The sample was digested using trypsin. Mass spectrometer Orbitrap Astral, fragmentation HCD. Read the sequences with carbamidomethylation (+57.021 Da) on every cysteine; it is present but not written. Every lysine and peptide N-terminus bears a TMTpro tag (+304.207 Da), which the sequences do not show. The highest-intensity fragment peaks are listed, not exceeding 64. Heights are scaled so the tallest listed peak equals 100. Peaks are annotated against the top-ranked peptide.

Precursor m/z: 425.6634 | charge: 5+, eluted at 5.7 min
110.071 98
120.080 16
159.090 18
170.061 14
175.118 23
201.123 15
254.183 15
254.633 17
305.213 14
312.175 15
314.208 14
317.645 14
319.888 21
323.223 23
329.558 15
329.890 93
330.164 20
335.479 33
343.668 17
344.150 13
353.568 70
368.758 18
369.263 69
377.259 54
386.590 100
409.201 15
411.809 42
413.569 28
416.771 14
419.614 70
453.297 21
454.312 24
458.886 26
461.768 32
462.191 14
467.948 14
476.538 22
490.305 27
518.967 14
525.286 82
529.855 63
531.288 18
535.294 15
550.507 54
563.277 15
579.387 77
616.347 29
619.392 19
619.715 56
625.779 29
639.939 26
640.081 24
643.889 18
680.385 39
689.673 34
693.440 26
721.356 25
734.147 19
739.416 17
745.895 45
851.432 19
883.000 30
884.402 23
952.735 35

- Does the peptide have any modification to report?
  No.

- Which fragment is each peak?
  imm H = 110.07; y1 = 175.12; y4-17^2 = 254.63; intact tag = 305.21; y2 = 312.18; int TLV = 314.21; b3^3 = 329.89; int VET = 330.16; b4^3 = 353.57; b1^2 = 369.26; b5^3 = 386.59; b6^3 = 419.61; y4 = 525.29; b4^2 = 529.86; b5^2 = 579.39; b7^2 = 693.44; y6 = 739.42; y7-17 = 851.43

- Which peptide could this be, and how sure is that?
  KLHAVVETLVNHR (99%)

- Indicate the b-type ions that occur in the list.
  b1, b3, b4, b5, b6 and b7.

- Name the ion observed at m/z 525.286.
  The peak at m/z 525.286 is assigned to y4, which represents the last 4 residues (VNHR), charge 1+.

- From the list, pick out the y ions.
  y1, y2, y4 and y6.

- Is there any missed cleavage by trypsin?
  1: after K1.